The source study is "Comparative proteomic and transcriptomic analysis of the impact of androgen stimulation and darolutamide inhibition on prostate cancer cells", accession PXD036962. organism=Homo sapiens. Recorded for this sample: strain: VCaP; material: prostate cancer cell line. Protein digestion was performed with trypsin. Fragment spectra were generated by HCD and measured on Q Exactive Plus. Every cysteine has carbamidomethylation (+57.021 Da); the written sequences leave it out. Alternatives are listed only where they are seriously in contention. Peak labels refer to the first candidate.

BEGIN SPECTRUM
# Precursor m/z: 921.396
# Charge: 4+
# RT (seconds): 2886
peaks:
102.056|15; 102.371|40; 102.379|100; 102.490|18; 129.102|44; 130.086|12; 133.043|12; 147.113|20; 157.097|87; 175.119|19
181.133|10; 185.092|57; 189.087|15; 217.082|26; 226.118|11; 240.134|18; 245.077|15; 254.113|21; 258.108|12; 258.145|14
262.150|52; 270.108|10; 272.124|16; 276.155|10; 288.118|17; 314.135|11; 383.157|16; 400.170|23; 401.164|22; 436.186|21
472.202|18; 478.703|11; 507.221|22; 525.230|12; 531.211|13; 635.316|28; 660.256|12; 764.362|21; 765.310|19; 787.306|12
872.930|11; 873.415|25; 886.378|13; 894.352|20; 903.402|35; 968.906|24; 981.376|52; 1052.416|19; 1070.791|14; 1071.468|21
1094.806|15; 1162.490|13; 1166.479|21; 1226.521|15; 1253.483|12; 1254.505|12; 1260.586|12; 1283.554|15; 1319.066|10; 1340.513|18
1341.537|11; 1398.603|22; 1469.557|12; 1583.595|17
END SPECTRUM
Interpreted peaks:
ion	m/z
y1	147.113
y2	276.155
y3	436.186
y4	507.221
y4^2	254.113
y6	765.310
y6^2	383.157
y7	894.352
y8	981.376
y9	1052.416
y10	1166.479
y11	1253.483
y12	1340.513
y13	1469.557
y14	1583.595
y17^2	968.906
y21^2	1226.521
y24^2	1398.603
y28^3	1070.791
b2	185.092
b3	272.124
b4	401.164
b5	472.202
b8	787.306
b9	886.378
y1-H2O	129.102
y1-NH3	130.086
y2-H2O	258.145
b6-H2O	525.230
b13-H2O	1341.537
a2	157.097
int SE-CO	189.087
int SE	217.082
int PQ	226.118
int DE	245.077
int AAD	258.108
int SEA-H2O	270.108
int SEA	288.118
int PSE	314.135
immonium E	102.056
immonium C(cam)	133.043
Peptide call: SPSEAADEVCALEEKEPQKNESSNASEEEACEK isolated at M+1 (moderate, 80%)
Neutral mass: 3681.555 Da (M+1 peak)